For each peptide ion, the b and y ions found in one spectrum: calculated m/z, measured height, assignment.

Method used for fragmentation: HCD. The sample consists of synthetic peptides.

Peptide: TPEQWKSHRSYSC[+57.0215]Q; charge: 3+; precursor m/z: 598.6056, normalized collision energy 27
• 147.076 → 98 y1;
• 199.108 → 25 b2;
• 307.107 → 23 y2;
• 328.150 → 8 b3;
• 394.139 → 8 y3;
• 456.209 → 8 b4;
• 469.201 → 5 y7²⁺;
• 497.741 → 2 b8²⁺;
• 512.717 → 8 y8²⁺;
• 575.791 → 8 b9²⁺;
• 576.764 → 8 y9²⁺;
• 619.307 → 3 b10²⁺;
• 642.288 → 5 b5;
• 669.804 → 18 y10²⁺;
• 700.839 → 16 b11²⁺;
• 733.833 → 25 y11²⁺;
• 744.355 → 38 b12²⁺;
• 770.383 → 11 b6;
• 798.355 → 74 y12²⁺;
• 800.336 → 5 y6;
• 824.370 → 100 b13²⁺;
• 846.881 → 48 y13²⁺;
• 937.394 → 3 y7;
• 1024.427 → 10 y8;
• 1152.521 → 3 y9

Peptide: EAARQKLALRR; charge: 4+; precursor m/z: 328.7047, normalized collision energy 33
• 166.114 → 2 y2²⁺;
• 175.119 → 100 y1;
• 222.656 → 7 y3²⁺;
• 258.174 → 53 y4²⁺;
• 314.716 → 88 y5²⁺;
• 331.220 → 3 y2;
• 347.565 → 13 y8³⁺;
• 371.244 → 48 y9³⁺;
• 378.764 → 19 y6²⁺;
• 394.923 → 34 y10³⁺;
• 442.793 → 22 y7²⁺;
• 515.341 → 16 y4;
• 556.284 → 8 b5;
• 628.425 → 5 y5

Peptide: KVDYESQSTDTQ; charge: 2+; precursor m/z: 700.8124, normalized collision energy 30
• 147.076 → 100 y1;
• 248.124 → 33 y2;
• 343.198 → 14 b3;
• 506.261 → 9 b4;
• 551.231 → 6 y5;
• 627.778 → 19 b11²⁺;
• 635.304 → 33 b5;
• 722.336 → 13 b6;
• 850.394 → 34 b7;
• 937.426 → 19 b8;
• 1038.474 → 24 b9;
• 1153.501 → 51 b10;
• 1254.548 → 21 b11

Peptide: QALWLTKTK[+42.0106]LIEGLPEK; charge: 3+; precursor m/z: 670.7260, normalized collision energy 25
• 147.113 → 4 y1;
• 200.103 → 20 b2;
• 313.187 → 23 b3;
• 373.208 → 33 y3;
• 393.224 → 8 y7²⁺;
• 486.292 → 3 y4;
• 543.314 → 19 y5;
• 556.827 → 3 b9²⁺;
• 613.369 → 3 b10²⁺;
• 649.390 → 18 y11²⁺;
• 672.356 → 33 y6;
• 699.914 → 64 y12²⁺;
• 756.456 → 100 y13²⁺;
• 785.440 → 24 y7;
• 849.495 → 88 y14²⁺;
• 898.524 → 22 y8;
• 906.037 → 60 y15²⁺;
• 941.556 → 15 y16²⁺;
• 942.541 → 9 b8;
• 1068.630 → 3 y9;
• 1169.678 → 7 y10

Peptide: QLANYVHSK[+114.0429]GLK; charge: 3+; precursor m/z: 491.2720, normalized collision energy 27
• 147.113 → 12 y1;
• 242.150 → 5 b2;
• 260.197 → 2 y2;
• 317.218 → 4 y3;
• 392.227 → 24 y6²⁺;
• 427.230 → 3 b4;
• 441.761 → 16 y7²⁺;
• 523.293 → 39 y8²⁺;
• 559.356 → 4 y4;
• 580.315 → 47 y9²⁺;
• 615.833 → 100 y10²⁺;
• 646.388 → 27 y5;
• 663.352 → 4 b11²⁺;
• 672.375 → 16 y11²⁺;
• 783.447 → 39 y6;
• 882.516 → 9 y7;
• 1045.579 → 2 y8

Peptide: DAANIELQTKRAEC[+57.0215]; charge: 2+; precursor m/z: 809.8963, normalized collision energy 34
• 179.048 → 32 y1;
• 187.071 → 100 b2;
• 258.108 → 74 b3;
• 308.091 → 2 y2;
• 372.151 → 97 b4;
• 379.128 → 2 y3;
• 446.719 → 3 y7²⁺;
• 485.235 → 31 b5;
• 503.261 → 16 y8²⁺;
• 535.229 → 32 y4;
• 567.782 → 16 y9²⁺;
• 614.278 → 10 b6;
• 620.836 → 4 b11²⁺;
• 624.324 → 16 y10²⁺;
• 656.354 → 3 b12²⁺;
• 663.324 → 24 y5;
• 681.346 → 20 y11²⁺;
• 716.864 → 18 y12²⁺;
• 720.876 → 7 b13²⁺;
• 727.362 → 3 b7;
• 752.383 → 12 y13²⁺;
• 764.372 → 53 y6;
• 892.431 → 58 y7;
• 1005.515 → 68 y8;
• 1134.557 → 93 y9;
• 1240.664 → 1 b11;
• 1247.641 → 23 y10;
• 1361.684 → 10 y11;
• 1432.721 → 1 y12

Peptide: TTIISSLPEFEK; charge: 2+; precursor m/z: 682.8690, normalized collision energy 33
• 147.113 → 8 y1;
• 203.103 → 41 b2;
• 276.155 → 5 y2;
• 316.187 → 23 b3;
• 423.224 → 17 y3;
• 429.271 → 5 b4;
• 516.303 → 1 b5;
• 552.266 → 3 y4;
• 649.319 → 95 y5;
• 762.403 → 15 y6;
• 849.435 → 28 y7;
• 936.467 → 100 y8;
• 1049.551 → 61 y9;
• 1162.635 → 16 y10

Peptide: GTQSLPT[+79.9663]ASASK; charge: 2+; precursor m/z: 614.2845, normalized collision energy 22
• 147.113 → 2 y1;
• 159.076 → 2 b2;
• 234.145 → 2 y2;
• 287.135 → 5 b3;
• 305.182 → 3 y3;
• 371.163 → 2 y7²⁺;
• 374.167 → 9 b4;
• 392.214 → 5 y4;
• 463.251 → 2 y5;
• 487.251 → 24 b5;
• 535.250 → 20 y10²⁺;
• 585.774 → 2 y11²⁺;
• 741.318 → 100 y7;
• 854.402 → 10 y8;
• 941.434 → 29 y9;
• 1081.456 → 1 b11

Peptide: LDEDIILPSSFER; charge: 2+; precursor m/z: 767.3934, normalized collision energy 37
• 175.119 → 21 y1;
• 229.118 → 37 b2;
• 304.162 → 1 y2;
• 358.161 → 17 b3;
• 361.677 → 1 y6²⁺;
• 451.230 → 2 y3;
• 473.188 → 46 b4;
• 538.262 → 3 y4;
• 586.272 → 17 b5;
• 625.294 → 5 y5;
• 699.356 → 2 b6;
• 722.347 → 100 y6;
• 835.431 → 54 y7;
• 948.515 → 57 y8;
• 1061.599 → 13 y9;
• 1176.626 → 9 y10;
• 1305.668 → 3 y11;
• 1420.695 → 2 y12

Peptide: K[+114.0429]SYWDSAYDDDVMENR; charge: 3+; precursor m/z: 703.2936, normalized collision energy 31
• 175.119 → 10 y1;
• 275.126 → 2 y4²⁺;
• 289.162 → 23 y2;
• 324.660 → 2 y5²⁺;
• 330.177 → 7 b2;
• 340.164 → 2 b4²⁺;
• 397.677 → 2 b5²⁺;
• 418.204 → 31 y3;
• 441.193 → 4 b6²⁺;
• 476.712 → 2 b7²⁺;
• 493.241 → 12 b3;
• 549.245 → 100 y4;
• 578.732 → 3 y9²⁺;
• 648.313 → 41 y5;
• 679.320 → 11 b4;
• 730.784 → 1 b11²⁺;
• 763.340 → 34 y6;
• 794.347 → 17 b5;
• 878.367 → 48 y7;
• 881.379 → 18 b6;
• 952.416 → 54 b7;
• 993.394 → 76 y8;
• 1115.479 → 6 b8;
• 1156.458 → 28 y9;
• 1227.495 → 3 y10;
• 1314.527 → 2 y11;
• 1460.560 → 6 b11